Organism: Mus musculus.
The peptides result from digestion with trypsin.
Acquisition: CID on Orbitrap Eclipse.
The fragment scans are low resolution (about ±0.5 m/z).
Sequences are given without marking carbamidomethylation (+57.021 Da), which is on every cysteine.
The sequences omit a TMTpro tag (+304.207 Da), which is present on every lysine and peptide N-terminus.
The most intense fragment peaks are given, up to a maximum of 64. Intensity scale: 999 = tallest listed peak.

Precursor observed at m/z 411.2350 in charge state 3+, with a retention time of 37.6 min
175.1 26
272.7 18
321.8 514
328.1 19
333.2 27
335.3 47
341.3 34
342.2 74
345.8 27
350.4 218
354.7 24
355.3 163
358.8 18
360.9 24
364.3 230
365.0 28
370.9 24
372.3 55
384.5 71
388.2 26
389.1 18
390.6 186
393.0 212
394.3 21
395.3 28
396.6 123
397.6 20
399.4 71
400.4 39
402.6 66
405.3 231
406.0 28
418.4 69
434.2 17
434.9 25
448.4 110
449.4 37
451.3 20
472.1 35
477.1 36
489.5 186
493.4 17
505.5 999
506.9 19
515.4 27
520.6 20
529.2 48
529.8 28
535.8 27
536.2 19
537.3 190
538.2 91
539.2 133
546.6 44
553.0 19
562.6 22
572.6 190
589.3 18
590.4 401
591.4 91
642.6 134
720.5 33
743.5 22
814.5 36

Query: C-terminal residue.
R, arginine.

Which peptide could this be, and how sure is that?
* IATHGLCR | 0.99

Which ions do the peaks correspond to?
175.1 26 y(1)+
272.7 18 unknown
321.8 514 y(5)++
328.1 19 unknown
333.2 27 unknown
335.3 47 y(2)+
341.3 34 unknown
342.2 74 unknown
345.8 27 unknown
350.4 218 unknown
354.7 24 unknown
355.3 163 b(4)-H2O++
358.8 18 unknown
360.9 24 unknown
364.3 230 b(4)++
365.0 28 unknown
370.9 24 unknown
372.3 55 y(6)++
384.5 71 unknown
388.2 26 unknown
389.1 18 unknown
390.6 186 a(1)+
393.0 212 b(5)++
394.3 21 unknown
395.3 28 unknown
396.6 123 unknown
397.6 20 unknown
399.4 71 unknown
400.4 39 unknown
402.6 66 unknown
405.3 231 unknown
406.0 28 unknown
418.4 69 b(1)+
434.2 17 unknown
434.9 25 unknown
448.4 110 y(3)+
449.4 37 unknown
451.3 20 unknown
472.1 35 unknown
477.1 36 unknown
489.5 186 b(2)+
493.4 17 unknown
505.5 999 y(4)+
506.9 19 unknown
515.4 27 unknown
520.6 20 unknown
529.2 48 unknown
529.8 28 unknown
535.8 27 unknown
536.2 19 unknown
537.3 190 unknown
538.2 91 unknown
539.2 133 unknown
546.6 44 unknown
553.0 19 unknown
562.6 22 a(3)+
572.6 190 b(3)-H2O+
589.3 18 unknown
590.4 401 b(3)+
591.4 91 b(3)+ iso1
642.6 134 y(5)+
720.5 33 unknown
743.5 22 y(6)+
814.5 36 y(7)+

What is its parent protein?
Protein FAM91A1 (Fam91a1, Q3UVG3), residues 744 to 751.

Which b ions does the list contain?
b1, b2, b3, b4 and b5.